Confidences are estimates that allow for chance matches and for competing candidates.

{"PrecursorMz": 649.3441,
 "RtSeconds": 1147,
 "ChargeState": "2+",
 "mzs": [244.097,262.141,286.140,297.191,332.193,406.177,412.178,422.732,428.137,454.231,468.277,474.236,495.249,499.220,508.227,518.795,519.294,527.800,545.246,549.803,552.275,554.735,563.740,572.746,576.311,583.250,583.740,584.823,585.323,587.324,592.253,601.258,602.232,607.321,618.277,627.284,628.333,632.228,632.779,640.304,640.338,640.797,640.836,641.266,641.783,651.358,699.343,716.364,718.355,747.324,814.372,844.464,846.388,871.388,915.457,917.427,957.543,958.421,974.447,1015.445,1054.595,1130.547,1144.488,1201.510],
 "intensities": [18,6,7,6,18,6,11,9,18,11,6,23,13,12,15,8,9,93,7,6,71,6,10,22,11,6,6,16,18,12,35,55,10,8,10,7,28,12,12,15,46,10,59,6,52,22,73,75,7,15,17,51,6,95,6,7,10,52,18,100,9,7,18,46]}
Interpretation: ENPLKEINGQR (99%)
Molecular formula: C54H92N18O19 | Precursor mass error: -3.8 ppm | Bonds covered: 7 of 10 | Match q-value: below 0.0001 | Stretches of unproven order: N8-R11
Labelled peaks: b2 (244.097); y7^2 (422.732); b4 (454.231); int. PLKE (468.277); y4 (474.236); y9-H2O^2 (518.795); y9-NH3^2 (519.294); y9^2 (527.800); y10-NH3^2 (576.311); y10^2 (584.823); y10^2 isotope (585.323); y5 (587.324); parent-H2O^2 (640.338); parent-NH3^2 (640.836); y6-NH3 (699.343); y6 (716.364); y7 (844.464); y8 (957.543); y9 (1054.595)

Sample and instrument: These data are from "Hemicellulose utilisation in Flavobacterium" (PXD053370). The sample was obtained from Flavobacterium sp. F52. Cultures harvested at mid-late growth, lysed by boiling in LDS buffer, single SDS-PAGE gel band excised, reduced/alkylated, trypsin digested; nanoLC-ESI-MS/MS on Orbitrap Fusion, 60 min gradient, 25 cm column; MaxQuant LFQ. Recorded for this sample: material: whole cells; medium: minimal A medium with glucose. Digestion of the proteins employed trypsin. What were the spectra measured on? Orbitrap Fusion.